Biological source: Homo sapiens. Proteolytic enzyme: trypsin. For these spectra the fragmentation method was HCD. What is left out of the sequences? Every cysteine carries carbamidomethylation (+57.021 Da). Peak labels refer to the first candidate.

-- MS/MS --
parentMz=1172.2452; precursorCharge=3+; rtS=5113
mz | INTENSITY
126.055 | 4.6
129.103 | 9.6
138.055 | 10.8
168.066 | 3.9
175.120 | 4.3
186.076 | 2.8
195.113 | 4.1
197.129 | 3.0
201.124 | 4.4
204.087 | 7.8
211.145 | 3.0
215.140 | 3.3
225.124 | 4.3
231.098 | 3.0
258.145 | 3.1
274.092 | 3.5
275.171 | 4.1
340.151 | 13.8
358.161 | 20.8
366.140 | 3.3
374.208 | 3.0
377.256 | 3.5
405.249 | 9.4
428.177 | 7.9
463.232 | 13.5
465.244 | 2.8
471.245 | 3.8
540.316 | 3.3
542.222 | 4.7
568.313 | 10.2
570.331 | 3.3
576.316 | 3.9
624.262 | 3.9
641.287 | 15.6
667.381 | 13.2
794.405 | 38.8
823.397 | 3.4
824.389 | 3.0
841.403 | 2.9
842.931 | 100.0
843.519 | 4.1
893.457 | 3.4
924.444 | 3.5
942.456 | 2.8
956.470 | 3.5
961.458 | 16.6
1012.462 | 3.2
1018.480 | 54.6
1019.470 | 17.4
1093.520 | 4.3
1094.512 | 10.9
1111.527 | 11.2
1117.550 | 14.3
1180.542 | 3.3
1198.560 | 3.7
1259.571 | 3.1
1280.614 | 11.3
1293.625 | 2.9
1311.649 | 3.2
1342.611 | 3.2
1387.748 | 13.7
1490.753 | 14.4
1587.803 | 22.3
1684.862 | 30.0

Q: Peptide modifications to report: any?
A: No modifications to list.

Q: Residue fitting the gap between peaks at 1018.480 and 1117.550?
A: That is a gap of 99.070, so it matches valine (V) (residue mass 99.068).

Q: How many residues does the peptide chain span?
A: 32 amino acid residues.

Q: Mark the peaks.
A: y2 = 275.171 | y4 = 463.232 | y5 = 576.316 | y8 = 961.458 | y9 = 1018.480 | y10 = 1117.550 | y11 = 1280.614 | y13 = 1490.753 | y14 = 1587.803 | y14(2+) = 794.405 | y15 = 1684.862 | y15(2+) = 842.931 | y16(2+) = 893.457 | b3 = 358.161 | b4 = 471.245 | b9 = 1012.462 | b10 = 1111.527 | b11 = 1198.560 | b12 = 1311.649 | y1-18 = 129.103 | y2-17 = 258.145 | b2-18 = 225.124 | b3-18 = 340.151 | b10-18 = 1093.520 | b11-18 = 1180.542 | b12-18 = 1293.625 | a2 = 215.140 | int PP = 195.113 | int SL = 201.124 | int LP = 211.145 | int TE = 231.098 | int PLY = 374.208 | int PPPL = 405.249 | int PSQD = 428.177 | int PSQDN = 542.222 | int PPPLY = 568.313 | int PPLYV = 570.331 | int PSQDNV = 641.287 | int PPPLYV = 667.381

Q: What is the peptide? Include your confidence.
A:
#1 ELDLPSQDNVSLTSTETPPPLYVGPCQLGMQK - confident

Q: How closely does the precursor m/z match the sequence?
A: The calculated m/z comes out at 1172.2409, for an error of +3.7 ppm.

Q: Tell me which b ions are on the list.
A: b3, b4, b9, b10, b11 and b12.

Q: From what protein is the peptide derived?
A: Inactive rhomboid protein 1 (RHBDF1, Q96CC6), residues 123 to 154.